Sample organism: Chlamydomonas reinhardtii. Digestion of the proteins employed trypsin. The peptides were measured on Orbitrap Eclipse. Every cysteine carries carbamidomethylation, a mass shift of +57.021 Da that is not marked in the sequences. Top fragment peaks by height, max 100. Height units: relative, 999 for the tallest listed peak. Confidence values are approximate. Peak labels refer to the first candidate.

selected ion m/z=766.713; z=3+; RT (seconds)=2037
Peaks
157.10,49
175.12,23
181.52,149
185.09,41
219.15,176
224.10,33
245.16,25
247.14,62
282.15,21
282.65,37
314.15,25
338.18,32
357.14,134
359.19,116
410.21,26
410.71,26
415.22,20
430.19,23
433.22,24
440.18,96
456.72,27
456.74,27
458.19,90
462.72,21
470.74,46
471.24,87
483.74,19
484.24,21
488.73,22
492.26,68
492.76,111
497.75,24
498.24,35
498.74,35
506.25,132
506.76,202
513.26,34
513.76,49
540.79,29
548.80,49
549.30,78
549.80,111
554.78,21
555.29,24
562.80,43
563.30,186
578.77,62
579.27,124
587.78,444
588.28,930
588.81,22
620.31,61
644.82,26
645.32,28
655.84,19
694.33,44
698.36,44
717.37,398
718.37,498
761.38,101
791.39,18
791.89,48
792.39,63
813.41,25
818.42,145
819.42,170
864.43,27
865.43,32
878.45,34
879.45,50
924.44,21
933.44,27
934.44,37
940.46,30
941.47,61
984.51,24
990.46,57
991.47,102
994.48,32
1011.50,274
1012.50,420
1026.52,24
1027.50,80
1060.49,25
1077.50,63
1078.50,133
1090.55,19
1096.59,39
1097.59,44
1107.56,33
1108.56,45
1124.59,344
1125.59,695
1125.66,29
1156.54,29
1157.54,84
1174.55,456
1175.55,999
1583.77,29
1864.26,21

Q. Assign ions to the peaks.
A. 175.12 y1 +R, 338.18 y2 +Y, 563.30 y5 +PGA, 282.15 y5²⁺, 620.31 y6 +G, 717.37 y7 +P, 359.19 y7²⁺, 818.42 y8 +T, 933.44 y9 +D, 990.46 y10 +G, 1077.50 y11 +S, 1174.55 y12 +P, 587.78 y12²⁺, 247.14 b2 +FV, 698.36 b6, 940.46 b8 +NQ, 470.74 b8²⁺, 1011.50 b9 +A, 506.25 b9²⁺, 1124.59 b10 +I, 562.80 b10²⁺, 791.39 b15²⁺, 1156.54 y12-H2O, 578.77 y12-H2O²⁺, 791.89 y16-H2O²⁺, 994.48 b9-NH3, 497.75 b9-NH3²⁺, 1107.56 b10-NH3, 219.15 a2, 1096.59 a10, 314.15 int. NQA, 357.14 int. PSGD, 458.19 int. PSGDT, 792.39 y16-H2O²⁺+i, 1097.59 a10+i, 1108.56 b10-NH3+i

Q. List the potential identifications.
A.
1. FVSNLHNQAIPSGDTPGPGAYR	secure

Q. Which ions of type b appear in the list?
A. b2, b6, b8, b9, b10 and b15.

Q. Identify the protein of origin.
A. Uncharacterized protein (CHLRE_12g538050v5, A0A2K3D5A7), residues 65 to 86.

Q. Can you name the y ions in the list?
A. y1, y2, y5, y6, y7, y8, y9, y10, y11 and y12.